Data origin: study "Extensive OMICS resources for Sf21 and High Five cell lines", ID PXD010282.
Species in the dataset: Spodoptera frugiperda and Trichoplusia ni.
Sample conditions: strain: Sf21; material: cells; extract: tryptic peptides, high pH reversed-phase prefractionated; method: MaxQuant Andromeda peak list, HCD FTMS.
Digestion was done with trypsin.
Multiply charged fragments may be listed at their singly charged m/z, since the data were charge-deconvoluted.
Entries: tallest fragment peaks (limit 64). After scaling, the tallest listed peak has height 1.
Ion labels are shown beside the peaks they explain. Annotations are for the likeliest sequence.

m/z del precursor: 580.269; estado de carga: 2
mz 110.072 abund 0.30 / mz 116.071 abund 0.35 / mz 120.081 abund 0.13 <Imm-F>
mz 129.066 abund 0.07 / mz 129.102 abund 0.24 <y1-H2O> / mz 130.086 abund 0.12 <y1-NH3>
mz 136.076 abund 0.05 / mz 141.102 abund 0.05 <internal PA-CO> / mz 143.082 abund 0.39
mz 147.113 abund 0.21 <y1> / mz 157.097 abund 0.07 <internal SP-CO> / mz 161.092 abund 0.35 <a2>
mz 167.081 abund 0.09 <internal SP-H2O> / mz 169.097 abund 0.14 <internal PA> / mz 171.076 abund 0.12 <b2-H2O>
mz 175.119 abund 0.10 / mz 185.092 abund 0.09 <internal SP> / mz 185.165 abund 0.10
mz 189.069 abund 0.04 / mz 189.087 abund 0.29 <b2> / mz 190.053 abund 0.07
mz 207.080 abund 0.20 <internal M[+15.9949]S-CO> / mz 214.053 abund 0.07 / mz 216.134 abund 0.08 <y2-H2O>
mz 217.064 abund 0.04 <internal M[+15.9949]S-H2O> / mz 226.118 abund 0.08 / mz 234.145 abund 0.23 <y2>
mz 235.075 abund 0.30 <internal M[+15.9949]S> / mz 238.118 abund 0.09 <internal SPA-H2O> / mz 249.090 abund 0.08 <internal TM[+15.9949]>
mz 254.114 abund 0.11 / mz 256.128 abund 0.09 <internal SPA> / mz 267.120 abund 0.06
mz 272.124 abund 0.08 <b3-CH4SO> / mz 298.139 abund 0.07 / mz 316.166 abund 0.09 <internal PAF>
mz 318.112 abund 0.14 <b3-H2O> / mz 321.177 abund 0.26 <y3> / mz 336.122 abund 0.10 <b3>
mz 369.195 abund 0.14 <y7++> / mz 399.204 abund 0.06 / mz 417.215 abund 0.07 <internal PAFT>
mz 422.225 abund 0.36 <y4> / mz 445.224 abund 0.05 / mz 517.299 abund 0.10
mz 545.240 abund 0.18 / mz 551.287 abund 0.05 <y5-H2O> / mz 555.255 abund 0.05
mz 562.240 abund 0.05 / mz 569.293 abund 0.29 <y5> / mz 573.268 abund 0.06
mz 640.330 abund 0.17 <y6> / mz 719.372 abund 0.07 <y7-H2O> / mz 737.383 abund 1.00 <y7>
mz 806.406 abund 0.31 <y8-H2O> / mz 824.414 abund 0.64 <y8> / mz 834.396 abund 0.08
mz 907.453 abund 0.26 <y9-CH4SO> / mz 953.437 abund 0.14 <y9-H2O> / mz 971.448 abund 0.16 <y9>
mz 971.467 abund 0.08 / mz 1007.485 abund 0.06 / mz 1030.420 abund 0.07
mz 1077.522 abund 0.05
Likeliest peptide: STM[+15.9949]SPAFTSSK (confidence 99%)
Modified residues: oxidation on M3 | Elemental formula: C48H78N12O19S | Intensity explained: 73% | Bond coverage: 9 of 10 | Observed mass: 1158.523 Da | Stretches of unproven order: S1-T2